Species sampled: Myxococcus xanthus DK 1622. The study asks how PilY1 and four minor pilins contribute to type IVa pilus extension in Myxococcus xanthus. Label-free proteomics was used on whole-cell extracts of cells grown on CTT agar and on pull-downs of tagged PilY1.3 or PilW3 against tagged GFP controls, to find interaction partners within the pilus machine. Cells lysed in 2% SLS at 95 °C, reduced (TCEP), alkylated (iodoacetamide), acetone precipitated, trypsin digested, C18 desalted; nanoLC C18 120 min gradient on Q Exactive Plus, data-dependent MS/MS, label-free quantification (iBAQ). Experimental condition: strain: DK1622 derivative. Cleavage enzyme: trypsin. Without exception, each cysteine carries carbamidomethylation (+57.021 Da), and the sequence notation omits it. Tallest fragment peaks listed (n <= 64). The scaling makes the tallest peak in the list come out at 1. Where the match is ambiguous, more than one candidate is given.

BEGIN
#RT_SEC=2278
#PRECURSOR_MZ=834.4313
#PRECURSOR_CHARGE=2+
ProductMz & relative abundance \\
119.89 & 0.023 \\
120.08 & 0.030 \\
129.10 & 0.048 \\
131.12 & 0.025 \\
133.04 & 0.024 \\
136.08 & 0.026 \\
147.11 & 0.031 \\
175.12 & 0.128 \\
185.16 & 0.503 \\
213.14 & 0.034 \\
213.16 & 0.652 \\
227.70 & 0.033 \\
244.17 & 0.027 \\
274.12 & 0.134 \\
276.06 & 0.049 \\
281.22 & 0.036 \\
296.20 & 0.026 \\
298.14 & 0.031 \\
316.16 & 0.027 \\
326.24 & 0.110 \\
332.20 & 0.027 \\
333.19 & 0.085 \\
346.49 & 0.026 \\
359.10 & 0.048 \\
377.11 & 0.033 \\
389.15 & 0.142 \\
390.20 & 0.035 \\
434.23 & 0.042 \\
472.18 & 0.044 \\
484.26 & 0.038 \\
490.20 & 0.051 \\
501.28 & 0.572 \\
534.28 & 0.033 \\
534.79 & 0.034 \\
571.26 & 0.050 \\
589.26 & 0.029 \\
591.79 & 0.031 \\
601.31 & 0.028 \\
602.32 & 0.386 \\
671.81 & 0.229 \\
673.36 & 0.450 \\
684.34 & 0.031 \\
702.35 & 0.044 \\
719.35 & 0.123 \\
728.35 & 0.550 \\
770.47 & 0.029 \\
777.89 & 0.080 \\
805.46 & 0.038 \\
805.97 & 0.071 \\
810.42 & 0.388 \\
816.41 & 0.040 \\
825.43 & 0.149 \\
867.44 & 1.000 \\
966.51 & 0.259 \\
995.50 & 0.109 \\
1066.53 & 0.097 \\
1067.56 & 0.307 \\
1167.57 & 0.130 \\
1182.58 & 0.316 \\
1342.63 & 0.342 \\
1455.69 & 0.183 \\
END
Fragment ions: imm(C(cam)) = 133.04; y1 = 175.12; a2 = 185.16; b2 = 213.16; internal LC = 274.12; internal CD = 276.06; y3-NH3 = 316.16; b3 = 326.24; y3 = 333.19; internal CDT-H2O = 359.10; internal CDT = 377.11; internal LCD = 389.15; y9++ = 434.23; y5-NH3 = 484.26; internal LCDT = 490.20; y5 = 501.28; y11++ = 534.28; y11++ isotope = 534.79; y12++ = 591.79; b5 = 601.31; y6 = 602.32; y13++ = 671.81; y7 = 673.36; b6-H2O = 684.34; b6 = 702.35; y14-H2O++ = 719.35; y14++ = 728.35; y15++ = 777.89; y8 = 810.42; prec-H2O++ = 825.43; y9 = 867.44; y10 = 966.51; b9 = 995.50; b10 = 1066.53; y11 = 1067.56; b11 = 1167.57; y12 = 1182.58; y13 = 1342.63; y14 = 1455.69
Potential peptides: {"LVLCDTVGHATPAGTR": "99%"}
Monoisotopic mass: 1666.8461 Da
Error: +1.2 ppm
Share of listed intensity explained: 91%
Bonds covered: 13 of 15
Organism: Myxococcus xanthus
Neutral mass: 1666.848 Da
Order taken from the database: P12-A13, G14-T15